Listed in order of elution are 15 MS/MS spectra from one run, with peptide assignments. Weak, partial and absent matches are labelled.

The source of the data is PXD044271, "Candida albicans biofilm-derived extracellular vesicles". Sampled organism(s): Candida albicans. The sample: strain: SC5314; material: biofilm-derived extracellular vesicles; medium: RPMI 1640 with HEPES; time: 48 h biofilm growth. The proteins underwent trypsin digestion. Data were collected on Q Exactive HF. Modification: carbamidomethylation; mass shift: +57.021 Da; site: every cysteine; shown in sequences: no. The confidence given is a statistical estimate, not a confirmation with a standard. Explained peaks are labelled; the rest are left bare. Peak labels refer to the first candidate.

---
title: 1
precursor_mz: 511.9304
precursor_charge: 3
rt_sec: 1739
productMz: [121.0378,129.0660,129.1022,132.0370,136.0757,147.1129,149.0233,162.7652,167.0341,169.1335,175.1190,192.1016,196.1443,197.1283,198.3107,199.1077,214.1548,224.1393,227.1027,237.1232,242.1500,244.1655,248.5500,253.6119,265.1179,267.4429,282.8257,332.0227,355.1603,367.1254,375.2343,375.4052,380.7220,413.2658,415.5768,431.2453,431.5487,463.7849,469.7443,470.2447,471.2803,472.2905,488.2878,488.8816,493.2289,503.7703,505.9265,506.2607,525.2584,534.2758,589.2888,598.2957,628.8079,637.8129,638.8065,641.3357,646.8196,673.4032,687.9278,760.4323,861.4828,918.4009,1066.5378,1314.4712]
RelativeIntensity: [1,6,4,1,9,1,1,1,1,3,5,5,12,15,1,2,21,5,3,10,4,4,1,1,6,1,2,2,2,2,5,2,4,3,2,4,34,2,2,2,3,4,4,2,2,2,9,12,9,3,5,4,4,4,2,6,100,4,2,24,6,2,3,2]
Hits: no peptide assigned

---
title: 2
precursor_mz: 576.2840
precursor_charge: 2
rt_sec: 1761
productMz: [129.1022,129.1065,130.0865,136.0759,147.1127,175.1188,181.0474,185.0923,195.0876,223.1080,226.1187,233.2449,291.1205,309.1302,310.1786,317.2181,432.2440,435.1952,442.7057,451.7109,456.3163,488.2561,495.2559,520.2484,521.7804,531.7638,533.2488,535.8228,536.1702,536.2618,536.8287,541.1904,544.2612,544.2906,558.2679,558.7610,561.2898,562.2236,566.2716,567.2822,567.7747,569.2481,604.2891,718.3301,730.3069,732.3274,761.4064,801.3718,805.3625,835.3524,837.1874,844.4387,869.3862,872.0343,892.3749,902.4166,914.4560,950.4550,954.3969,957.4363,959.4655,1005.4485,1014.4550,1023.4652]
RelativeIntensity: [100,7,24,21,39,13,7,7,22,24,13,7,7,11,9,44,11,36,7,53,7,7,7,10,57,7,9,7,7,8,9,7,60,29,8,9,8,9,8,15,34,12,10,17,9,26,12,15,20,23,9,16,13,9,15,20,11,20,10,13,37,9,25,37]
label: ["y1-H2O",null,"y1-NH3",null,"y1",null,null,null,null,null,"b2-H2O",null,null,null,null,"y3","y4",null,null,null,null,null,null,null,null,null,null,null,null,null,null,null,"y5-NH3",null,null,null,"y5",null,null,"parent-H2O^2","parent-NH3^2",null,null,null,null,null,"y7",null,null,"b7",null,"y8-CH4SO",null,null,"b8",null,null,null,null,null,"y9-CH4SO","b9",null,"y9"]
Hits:
* KDM[Oxidation]TVEDGLK - 0.98
PTMs: oxidation on M3 | Monoisotopic mass: 1150.5540 Da | Organism: Candida albicans

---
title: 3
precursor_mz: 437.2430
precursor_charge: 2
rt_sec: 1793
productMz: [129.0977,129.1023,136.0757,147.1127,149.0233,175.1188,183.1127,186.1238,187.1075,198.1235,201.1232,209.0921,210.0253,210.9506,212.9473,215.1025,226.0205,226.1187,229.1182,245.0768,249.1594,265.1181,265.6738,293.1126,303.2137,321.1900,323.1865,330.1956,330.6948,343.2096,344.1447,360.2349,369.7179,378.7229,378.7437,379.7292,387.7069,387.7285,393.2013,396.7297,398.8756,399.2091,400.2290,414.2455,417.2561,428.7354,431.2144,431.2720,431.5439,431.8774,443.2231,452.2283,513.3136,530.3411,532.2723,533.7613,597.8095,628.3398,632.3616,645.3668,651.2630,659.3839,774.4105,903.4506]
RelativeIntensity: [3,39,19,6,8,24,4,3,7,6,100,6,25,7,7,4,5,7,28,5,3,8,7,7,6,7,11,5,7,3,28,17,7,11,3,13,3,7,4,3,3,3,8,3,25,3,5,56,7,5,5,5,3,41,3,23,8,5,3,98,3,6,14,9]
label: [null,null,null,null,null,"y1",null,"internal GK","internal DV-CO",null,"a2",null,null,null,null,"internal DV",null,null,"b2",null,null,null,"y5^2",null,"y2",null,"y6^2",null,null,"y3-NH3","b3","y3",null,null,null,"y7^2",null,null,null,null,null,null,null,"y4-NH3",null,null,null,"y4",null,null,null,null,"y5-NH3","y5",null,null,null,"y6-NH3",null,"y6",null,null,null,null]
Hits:
* DLDVAGKR - 0.99
PTMs: none | Monoisotopic mass: 872.4716 Da | Organism: Candida albicans

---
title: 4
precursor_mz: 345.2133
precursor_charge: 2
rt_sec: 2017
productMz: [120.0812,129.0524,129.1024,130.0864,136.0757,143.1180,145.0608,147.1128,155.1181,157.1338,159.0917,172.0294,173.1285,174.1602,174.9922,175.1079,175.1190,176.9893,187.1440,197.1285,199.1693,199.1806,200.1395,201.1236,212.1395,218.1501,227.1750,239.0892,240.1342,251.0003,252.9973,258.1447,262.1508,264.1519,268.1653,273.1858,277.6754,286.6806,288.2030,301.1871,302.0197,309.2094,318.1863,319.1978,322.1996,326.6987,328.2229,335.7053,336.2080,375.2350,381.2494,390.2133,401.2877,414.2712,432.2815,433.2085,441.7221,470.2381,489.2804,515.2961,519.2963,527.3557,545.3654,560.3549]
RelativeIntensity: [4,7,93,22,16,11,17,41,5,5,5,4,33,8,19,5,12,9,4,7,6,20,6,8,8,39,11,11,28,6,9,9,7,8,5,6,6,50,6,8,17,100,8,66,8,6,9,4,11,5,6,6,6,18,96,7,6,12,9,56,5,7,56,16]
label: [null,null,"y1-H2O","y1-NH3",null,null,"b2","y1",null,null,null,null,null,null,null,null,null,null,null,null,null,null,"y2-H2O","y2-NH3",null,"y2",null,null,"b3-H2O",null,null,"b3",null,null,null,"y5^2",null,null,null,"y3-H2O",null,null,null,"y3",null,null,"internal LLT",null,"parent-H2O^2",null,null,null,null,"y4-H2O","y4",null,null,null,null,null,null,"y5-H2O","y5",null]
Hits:
* GSLLTAK - 0.85
PTMs: none | Monoisotopic mass: 688.4119 Da | Organism: Candida albicans

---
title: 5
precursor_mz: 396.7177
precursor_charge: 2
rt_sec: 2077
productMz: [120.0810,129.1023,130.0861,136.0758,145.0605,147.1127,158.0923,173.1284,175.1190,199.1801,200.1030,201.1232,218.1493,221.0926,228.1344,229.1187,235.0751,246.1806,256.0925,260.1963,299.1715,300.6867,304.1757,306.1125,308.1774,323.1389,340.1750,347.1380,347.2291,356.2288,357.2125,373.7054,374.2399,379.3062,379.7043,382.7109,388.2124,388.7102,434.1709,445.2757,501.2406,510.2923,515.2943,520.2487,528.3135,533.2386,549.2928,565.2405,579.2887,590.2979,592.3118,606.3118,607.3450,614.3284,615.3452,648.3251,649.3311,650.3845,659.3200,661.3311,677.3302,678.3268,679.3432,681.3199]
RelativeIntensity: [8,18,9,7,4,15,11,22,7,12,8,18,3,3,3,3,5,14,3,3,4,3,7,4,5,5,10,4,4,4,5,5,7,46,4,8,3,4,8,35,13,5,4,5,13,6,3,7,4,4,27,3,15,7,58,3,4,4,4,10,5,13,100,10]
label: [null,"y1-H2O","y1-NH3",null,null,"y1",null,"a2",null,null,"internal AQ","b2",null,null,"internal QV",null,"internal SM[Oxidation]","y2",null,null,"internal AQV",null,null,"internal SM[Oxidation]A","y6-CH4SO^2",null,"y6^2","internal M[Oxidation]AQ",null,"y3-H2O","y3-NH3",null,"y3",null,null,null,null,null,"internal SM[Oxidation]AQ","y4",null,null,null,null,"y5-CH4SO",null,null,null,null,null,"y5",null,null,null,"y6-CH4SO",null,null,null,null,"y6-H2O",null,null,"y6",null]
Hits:
* ISM[Oxidation]AQVK - 0.98
PTMs: oxidation on M3 | Monoisotopic mass: 791.4211 Da

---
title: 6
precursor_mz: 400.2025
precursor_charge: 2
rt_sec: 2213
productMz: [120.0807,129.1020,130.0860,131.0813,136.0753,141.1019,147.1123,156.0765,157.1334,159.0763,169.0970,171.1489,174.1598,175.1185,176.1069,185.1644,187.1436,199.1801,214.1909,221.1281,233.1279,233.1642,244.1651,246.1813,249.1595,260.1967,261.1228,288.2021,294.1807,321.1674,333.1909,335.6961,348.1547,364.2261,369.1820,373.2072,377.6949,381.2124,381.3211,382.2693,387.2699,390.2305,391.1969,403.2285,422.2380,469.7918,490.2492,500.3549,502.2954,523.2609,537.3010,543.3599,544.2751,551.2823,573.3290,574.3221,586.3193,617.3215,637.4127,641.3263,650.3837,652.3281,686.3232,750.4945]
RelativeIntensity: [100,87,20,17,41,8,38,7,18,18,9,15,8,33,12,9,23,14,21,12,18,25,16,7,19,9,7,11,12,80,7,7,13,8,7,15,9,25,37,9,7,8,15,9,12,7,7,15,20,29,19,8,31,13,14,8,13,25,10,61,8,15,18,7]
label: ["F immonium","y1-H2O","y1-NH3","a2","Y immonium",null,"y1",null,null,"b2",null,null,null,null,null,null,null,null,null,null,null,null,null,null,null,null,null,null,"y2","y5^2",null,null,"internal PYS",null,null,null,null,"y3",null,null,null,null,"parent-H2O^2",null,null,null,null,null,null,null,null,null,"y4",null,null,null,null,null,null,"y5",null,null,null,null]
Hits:
* GTPYSFK - 0.85
PTMs: none | Monoisotopic mass: 798.3912 Da | Organism: Candida albicans

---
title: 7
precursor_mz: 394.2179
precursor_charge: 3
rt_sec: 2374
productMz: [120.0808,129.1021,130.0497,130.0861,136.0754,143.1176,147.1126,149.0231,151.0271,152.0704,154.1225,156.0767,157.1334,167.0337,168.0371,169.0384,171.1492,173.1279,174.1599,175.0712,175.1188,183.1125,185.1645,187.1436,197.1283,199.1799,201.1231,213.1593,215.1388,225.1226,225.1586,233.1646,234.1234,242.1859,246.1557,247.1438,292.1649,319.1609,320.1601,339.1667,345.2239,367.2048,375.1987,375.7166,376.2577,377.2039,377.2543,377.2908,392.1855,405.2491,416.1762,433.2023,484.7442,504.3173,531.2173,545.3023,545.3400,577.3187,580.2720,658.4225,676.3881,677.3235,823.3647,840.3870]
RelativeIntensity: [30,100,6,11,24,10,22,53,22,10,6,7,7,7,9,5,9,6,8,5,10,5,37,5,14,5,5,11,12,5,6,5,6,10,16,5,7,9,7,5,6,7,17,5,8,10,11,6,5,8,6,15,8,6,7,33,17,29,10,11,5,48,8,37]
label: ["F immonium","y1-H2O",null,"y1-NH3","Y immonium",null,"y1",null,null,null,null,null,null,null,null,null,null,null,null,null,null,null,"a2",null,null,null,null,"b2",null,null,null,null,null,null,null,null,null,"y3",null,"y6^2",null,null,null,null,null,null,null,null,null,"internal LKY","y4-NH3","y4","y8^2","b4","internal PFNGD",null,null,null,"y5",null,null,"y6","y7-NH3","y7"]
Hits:
* VLKYPFNGDK - 0.98
PTMs: none | Monoisotopic mass: 1179.6288 Da | Organism: Candida albicans

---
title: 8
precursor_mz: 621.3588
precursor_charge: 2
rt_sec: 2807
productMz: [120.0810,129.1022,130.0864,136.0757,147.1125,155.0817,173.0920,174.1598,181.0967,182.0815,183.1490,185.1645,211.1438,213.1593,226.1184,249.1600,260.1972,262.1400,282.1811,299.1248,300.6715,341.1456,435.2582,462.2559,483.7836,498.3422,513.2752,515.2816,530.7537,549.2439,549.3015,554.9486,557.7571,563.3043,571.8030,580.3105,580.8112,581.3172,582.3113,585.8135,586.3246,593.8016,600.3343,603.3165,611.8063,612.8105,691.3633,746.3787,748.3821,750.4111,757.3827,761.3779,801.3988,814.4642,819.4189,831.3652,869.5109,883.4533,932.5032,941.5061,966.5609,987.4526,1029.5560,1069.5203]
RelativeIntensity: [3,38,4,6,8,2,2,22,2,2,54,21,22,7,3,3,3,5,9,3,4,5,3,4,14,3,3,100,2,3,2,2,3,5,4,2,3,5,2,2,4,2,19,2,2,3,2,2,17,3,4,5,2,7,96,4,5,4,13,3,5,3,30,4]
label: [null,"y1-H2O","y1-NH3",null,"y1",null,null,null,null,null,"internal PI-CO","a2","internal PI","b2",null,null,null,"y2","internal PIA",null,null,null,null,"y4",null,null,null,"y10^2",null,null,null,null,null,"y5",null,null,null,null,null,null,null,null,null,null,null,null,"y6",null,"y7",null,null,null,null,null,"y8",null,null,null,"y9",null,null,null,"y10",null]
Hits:
* LVPIAGQTSIDK - 0.99
PTMs: none | Monoisotopic mass: 1240.7027 Da | Organism: Candida albicans

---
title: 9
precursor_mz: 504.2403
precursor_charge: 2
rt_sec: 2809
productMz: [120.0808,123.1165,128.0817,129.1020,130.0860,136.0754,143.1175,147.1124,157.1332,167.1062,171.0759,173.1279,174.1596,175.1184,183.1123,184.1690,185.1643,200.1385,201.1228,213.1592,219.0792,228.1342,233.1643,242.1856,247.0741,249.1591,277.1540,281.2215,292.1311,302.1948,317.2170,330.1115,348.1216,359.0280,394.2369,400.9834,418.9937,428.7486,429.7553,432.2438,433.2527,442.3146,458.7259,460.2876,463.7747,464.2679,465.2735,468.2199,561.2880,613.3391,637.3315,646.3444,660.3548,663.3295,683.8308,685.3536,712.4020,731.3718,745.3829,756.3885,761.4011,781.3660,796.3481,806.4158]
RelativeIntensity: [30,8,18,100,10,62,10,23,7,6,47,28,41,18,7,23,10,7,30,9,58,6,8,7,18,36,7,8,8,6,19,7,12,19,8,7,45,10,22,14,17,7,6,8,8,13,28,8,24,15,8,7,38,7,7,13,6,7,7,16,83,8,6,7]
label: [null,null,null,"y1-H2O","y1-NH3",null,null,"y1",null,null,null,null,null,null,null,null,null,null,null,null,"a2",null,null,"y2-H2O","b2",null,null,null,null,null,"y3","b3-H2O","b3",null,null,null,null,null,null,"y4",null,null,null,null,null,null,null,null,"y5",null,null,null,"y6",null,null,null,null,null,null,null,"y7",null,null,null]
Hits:
* DMTVEDGLK - 0.98
PTMs: none | Monoisotopic mass: 1006.4641 Da | Organism: Candida albicans

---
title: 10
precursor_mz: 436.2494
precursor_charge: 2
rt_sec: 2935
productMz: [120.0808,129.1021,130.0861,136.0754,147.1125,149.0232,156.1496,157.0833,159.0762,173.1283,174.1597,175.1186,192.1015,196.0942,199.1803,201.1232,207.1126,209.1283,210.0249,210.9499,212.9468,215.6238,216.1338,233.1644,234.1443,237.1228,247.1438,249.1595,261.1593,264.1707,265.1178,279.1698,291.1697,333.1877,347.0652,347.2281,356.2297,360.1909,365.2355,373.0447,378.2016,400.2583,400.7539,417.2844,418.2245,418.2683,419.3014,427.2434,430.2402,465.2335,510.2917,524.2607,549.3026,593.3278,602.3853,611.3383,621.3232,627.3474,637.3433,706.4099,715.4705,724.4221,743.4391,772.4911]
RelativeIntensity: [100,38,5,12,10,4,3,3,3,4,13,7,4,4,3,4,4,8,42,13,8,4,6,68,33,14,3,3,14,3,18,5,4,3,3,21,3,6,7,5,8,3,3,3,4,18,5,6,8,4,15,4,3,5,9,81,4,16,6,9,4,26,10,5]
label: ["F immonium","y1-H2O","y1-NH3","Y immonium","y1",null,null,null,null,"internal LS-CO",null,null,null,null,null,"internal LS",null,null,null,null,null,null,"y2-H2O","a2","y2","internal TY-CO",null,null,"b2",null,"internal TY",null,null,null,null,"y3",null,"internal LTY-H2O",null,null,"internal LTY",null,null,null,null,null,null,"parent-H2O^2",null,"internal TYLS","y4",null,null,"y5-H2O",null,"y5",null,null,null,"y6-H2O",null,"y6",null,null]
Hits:
* FLTYLSK - 0.98
PTMs: none | Monoisotopic mass: 870.4851 Da | Organism: Candida albicans

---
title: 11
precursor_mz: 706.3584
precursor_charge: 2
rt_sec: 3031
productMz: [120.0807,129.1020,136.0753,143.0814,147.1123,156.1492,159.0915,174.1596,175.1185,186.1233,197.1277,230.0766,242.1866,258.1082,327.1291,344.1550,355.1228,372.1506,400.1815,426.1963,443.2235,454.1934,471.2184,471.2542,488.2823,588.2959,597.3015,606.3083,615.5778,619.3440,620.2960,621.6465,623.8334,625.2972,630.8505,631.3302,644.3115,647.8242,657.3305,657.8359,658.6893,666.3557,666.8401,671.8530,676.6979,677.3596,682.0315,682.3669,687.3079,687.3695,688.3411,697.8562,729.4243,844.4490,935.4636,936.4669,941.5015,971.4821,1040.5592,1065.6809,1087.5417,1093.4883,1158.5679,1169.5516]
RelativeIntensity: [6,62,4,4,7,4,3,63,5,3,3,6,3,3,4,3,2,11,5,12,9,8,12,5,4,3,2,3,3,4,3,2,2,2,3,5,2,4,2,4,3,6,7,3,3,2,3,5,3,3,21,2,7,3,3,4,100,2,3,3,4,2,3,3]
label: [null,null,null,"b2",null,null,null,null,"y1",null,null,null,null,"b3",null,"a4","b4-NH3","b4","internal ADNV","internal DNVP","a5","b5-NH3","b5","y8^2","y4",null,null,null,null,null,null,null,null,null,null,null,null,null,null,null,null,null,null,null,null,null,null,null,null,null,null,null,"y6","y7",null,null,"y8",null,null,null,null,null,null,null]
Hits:
* AADNVPDQIELAR - 0.90
PTMs: none | Monoisotopic mass: 1410.7103 Da | Organism: Candida albicans

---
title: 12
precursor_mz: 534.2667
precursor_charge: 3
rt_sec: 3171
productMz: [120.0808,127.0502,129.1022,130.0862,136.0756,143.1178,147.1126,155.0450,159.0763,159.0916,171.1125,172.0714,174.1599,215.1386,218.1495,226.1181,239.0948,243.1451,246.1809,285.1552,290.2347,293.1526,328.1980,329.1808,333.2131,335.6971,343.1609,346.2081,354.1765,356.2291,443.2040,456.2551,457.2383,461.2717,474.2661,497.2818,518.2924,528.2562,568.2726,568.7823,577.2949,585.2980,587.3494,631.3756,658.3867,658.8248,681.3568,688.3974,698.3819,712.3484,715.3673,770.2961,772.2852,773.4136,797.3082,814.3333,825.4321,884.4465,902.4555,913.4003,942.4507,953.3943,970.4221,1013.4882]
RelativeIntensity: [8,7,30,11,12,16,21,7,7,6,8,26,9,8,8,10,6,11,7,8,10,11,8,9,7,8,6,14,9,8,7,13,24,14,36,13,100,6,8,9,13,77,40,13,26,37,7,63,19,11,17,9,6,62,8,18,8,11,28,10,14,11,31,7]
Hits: unassigned
Several fragments fit a peptide of similar m/z: NKLNDLEDALQQAK (3+, m/z 533.95): y1 at 147.1126, y2 at 218.1495, b2 at 243.1451, y3 at 346.2081, b3 at 356.2291, y4 at 474.2661, b5 at 585.2980, y5 at 587.3494, y6 at 658.3867, b6 at 698.3819, y7 at 773.4136, y8 at 902.4555, b8 at 942.4507, b9 at 1013.4882

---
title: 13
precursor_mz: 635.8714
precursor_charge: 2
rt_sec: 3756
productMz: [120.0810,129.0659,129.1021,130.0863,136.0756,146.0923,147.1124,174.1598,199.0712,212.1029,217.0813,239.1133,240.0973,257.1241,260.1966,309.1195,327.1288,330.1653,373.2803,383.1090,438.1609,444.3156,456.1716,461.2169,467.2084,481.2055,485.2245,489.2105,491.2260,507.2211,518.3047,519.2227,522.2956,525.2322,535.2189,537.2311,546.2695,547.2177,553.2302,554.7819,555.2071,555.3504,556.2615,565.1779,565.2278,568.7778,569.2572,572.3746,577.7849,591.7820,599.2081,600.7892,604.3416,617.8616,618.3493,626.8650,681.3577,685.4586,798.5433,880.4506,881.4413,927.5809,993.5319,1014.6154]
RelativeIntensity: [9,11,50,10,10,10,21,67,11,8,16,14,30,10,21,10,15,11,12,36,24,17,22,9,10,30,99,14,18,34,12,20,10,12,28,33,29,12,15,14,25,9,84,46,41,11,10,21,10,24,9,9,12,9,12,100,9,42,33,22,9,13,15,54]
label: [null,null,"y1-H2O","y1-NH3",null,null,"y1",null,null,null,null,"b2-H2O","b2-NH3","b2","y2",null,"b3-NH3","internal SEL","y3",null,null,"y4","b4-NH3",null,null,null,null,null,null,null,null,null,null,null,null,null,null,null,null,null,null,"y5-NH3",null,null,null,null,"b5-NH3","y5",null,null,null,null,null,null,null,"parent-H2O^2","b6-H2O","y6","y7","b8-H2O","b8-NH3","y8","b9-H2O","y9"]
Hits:
* QQSELIQALLK - 0.99
PTMs: none | Monoisotopic mass: 1269.7293 Da | Organism: Candida albicans

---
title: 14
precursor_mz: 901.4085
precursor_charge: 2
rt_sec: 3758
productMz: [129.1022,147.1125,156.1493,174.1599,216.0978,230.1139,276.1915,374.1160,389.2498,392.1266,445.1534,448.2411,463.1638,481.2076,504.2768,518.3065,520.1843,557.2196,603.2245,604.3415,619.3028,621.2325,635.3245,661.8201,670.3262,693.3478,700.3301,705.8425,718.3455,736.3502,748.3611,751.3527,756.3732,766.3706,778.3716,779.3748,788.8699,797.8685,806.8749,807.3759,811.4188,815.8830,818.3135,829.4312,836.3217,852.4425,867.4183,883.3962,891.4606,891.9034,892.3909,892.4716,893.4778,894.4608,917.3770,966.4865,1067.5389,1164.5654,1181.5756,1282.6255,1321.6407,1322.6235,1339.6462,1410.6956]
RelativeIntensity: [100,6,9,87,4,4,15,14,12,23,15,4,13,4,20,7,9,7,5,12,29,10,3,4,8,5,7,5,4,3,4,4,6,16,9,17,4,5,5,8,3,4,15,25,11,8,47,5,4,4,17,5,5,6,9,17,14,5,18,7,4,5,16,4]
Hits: not identified

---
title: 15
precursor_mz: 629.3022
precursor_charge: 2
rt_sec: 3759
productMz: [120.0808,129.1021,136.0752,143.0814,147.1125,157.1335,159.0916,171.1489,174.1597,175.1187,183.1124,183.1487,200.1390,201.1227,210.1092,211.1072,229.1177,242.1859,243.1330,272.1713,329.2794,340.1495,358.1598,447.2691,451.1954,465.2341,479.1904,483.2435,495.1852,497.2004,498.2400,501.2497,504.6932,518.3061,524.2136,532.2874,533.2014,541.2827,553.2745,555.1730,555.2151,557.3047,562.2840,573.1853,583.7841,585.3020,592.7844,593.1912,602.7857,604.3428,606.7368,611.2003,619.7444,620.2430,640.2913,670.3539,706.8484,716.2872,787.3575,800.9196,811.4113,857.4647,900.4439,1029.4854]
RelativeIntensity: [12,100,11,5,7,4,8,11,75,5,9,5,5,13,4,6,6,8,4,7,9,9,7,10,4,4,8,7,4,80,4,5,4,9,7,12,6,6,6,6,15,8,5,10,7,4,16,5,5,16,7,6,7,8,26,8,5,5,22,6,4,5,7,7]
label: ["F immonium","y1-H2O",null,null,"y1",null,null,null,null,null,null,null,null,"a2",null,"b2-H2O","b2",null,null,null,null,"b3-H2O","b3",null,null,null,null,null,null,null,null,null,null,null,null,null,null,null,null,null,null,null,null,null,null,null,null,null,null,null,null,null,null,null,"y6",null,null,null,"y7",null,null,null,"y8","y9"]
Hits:
* EVELFGSDFSK - 0.85
PTMs: none | Monoisotopic mass: 1256.5925 Da | Organism: Candida albicans